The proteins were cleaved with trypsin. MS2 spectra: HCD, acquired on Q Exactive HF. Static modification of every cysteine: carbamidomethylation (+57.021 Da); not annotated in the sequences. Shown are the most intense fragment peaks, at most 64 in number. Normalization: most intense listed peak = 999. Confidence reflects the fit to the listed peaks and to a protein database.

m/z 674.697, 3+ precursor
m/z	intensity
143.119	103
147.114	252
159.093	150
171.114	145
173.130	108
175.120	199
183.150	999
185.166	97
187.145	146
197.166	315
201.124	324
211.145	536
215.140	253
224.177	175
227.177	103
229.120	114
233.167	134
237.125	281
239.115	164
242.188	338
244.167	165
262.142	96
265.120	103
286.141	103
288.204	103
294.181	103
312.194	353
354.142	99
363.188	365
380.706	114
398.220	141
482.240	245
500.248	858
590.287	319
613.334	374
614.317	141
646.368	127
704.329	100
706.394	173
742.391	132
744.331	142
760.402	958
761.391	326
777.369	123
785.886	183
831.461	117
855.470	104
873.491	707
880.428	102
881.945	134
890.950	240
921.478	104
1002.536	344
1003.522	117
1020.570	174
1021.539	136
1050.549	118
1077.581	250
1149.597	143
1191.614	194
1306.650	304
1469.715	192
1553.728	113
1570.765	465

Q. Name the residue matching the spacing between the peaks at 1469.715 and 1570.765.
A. The observed gap, 101.050, agrees with the residue mass of threonine (T), 101.048.

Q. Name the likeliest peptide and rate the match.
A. KIPITYDNGFLFIHTDK, 99%

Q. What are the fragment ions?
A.
ion	m/z
internal IP-CO	183.150
y6	760.402
y4	500.248
y7	873.491
internal IP	211.145
y13	1570.765
y5	613.334
y3	363.188
internal PIT	312.194
b9	1002.536
b2	242.188
internal PITYD	590.287
y11	1306.650
internal TY-CO	237.125
internal IT	215.140
y1	147.114
y9	1077.581
y4-H2O	482.240
y15²⁺	890.950
y10	1191.614
y12	1469.715
y13²⁺	785.886
b2-H2O	224.177
y8	1020.570
internal HT	239.115
internal IT-CO	187.145
b10	1149.597
internal FIH	398.220
y15-H2O²⁺	881.945
y6-H2O	742.391
y13-NH3²⁺	777.369
y8-NH3	1003.522
b7	831.461
y6²⁺	380.706
y13-NH3	1553.728
y7-H2O	855.470
internal PIT-H2O	294.181
internal TY	265.120
internal PITYDN	704.329
internal HTD	354.142
y2	262.142

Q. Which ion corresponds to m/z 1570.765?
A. mz=1570.765; ion=y13; description=the last 13 residues (TYDNGFLFIHTDK), charge 1+

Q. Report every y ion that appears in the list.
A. y1, y2, y3, y4, y5, y6, y7, y8, y9, y10, y11, y12, y13 and y15.

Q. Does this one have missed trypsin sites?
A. 1 skipped, after K1.